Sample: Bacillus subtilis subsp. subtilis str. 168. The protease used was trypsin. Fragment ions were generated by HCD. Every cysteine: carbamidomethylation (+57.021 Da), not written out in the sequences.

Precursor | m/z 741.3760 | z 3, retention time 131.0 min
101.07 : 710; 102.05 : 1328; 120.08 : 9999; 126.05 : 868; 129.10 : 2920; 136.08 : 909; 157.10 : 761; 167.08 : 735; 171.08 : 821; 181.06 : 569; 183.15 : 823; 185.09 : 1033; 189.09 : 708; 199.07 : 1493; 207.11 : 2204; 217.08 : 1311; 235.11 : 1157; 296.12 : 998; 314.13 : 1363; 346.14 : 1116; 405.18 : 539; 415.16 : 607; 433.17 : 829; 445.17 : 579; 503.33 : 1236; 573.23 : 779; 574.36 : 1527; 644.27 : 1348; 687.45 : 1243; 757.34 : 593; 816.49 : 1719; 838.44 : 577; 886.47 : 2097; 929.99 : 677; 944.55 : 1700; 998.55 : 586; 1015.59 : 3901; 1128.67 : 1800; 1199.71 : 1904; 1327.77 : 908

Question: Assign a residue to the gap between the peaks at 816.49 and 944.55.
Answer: The spacing comes out at 128.06. That corresponds to glutamine (Q), residue mass 128.06.

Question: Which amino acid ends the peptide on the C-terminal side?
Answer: It is lysine (K).

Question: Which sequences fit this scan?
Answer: ESFSPSEMQAIAQELASLRK (high)

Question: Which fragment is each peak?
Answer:
immonium Q: 101.07
a(1): 102.05
immonium F: 120.08
y(1)-H2O: 129.10
int SP-CO: 157.10
int SP-H2O: 167.08
int SP: 185.09
a(2): 189.09
b(2)-H2O: 199.07
int SF-CO: 207.11
b(2): 217.08
int SF: 235.11
int PSE-H2O: 296.12
int PSE: 314.13
b(3)-H2O: 346.14
b(4)-H2O: 433.17
int PSEM: 445.17
y(4): 503.33
int PSEMQ: 573.23
y(5): 574.36
int PSEMQA: 644.27
y(6): 687.45
y(7): 816.49
y(16)++: 886.47
y(17)++: 929.99
y(8): 944.55
y(9)-NH3: 998.55
y(9): 1015.59
y(10): 1128.67
y(11): 1199.71
y(12): 1327.77

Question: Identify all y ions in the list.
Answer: y4, y5, y6, y7, y8, y9, y10, y11, y12, y16 and y17.

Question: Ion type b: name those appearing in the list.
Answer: b2.

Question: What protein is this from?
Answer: UPF0435 protein YfkK (yfkK, O35019), residues 52 to 71.

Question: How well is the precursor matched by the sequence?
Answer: m/z (calc) = 741.3756; error = +0.6 ppm.